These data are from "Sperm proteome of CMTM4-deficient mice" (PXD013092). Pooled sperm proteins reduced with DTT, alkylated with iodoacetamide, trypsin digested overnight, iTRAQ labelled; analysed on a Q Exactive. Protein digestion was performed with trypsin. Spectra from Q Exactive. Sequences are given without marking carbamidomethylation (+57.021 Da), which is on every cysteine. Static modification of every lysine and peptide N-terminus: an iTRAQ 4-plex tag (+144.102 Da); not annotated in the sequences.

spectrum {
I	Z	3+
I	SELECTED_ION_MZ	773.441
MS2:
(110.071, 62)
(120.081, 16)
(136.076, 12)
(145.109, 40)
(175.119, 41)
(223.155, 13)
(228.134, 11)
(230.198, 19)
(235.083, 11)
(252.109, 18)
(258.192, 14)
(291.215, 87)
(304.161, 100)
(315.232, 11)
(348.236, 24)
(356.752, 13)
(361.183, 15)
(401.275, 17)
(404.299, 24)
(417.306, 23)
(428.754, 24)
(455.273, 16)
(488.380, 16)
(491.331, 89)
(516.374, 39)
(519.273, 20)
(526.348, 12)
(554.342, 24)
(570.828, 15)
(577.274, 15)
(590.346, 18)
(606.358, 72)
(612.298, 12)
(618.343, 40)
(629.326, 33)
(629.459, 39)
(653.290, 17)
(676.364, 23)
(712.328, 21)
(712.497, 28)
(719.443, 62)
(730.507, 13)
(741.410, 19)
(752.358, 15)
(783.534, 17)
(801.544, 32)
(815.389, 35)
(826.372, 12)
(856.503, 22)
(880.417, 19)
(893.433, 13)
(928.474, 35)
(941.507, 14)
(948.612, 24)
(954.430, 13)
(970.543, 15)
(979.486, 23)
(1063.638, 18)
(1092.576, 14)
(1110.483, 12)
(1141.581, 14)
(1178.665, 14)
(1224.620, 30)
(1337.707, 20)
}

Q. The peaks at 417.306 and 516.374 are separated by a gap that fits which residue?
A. Gap: 99.068 | Match: valine (V) | Residue mass: 99.068

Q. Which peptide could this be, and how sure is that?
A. KVITAFN(+0.98)DGLNHLDSLK
Est. probability: 0.98

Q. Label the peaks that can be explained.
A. H immonium at 110.071, F immonium at 120.081, tag ion at 145.109, int(LN) at 228.134, int(NH) at 252.109, y1 at 291.215, b3^2+ at 315.232, b4-18^2+ at 356.752, b5^2+ at 401.275, y2 at 404.299, b1 at 417.306, y6^2+ at 428.754, a2 at 488.380, y3 at 491.331, b2 at 516.374, y9^2+ at 570.828, y4 at 606.358, b9^2+ at 618.343, b3 at 629.459, b4-18 at 712.497, y5 at 719.443, b4 at 730.507, b5-18 at 783.534, b5 at 801.544, y6 at 856.503, b6 at 948.612, y7 at 970.543, b7 at 1063.638, b8 at 1178.665

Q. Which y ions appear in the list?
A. y1, y2, y3, y4, y5, y6, y7 and y9.

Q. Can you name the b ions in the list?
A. b1, b2, b3, b4, b5, b6, b7, b8 and b9.